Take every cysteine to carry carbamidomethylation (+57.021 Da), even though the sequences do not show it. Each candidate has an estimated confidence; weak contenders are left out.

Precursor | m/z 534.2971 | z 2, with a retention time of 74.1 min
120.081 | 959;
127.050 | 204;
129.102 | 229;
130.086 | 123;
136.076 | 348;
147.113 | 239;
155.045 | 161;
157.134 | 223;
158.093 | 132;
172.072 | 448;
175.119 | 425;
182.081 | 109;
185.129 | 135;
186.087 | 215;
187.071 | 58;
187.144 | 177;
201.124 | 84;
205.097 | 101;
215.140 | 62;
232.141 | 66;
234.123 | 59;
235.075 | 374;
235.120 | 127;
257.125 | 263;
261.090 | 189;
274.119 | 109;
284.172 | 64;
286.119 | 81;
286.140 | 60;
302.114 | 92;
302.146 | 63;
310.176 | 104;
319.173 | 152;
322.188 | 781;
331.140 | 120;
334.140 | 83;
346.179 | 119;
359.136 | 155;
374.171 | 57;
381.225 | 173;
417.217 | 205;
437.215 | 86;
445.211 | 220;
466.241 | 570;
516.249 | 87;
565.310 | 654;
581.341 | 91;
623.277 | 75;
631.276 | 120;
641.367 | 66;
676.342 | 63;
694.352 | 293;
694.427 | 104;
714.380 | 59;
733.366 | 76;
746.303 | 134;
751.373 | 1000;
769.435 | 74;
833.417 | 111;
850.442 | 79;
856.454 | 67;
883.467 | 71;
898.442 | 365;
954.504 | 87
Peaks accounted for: 147.113 = y1 +K | 310.176 = y2 +Y | 641.367 = y5 +FAI | 883.467 = y7 +NQ | 954.504 = y8 +A | 185.129 = b2 +LA | 129.102 = y1-H2O | 130.086 = y1-NH3 | 157.134 = a2 | 120.081 = immonium F | 136.076 = immonium Y
Best hit: LANQFAIYK
Chance of being right: 0.90
Alternatives: none found
Error: -1.4 ppm | Explained intensity: 21% | Bond coverage: 5 of 8 | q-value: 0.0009 | Taxon: Homo sapiens | Measured neutral mass: 1066.580 Da | Residues the ladder does not order: N3-Q4, F5-I7

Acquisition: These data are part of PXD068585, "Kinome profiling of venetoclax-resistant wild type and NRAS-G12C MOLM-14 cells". Organism(s): Homo sapiens. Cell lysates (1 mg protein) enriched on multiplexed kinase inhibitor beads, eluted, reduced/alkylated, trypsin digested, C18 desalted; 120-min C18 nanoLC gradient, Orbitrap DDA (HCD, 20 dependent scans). Sample conditions: strain: MOLM-14; material: cells; genotype: NRAS G12C; extract: multiplexed kinase inhibitor bead enrichment. The peptides result from digestion with trypsin. Acquired on Q Exactive HF with HCD.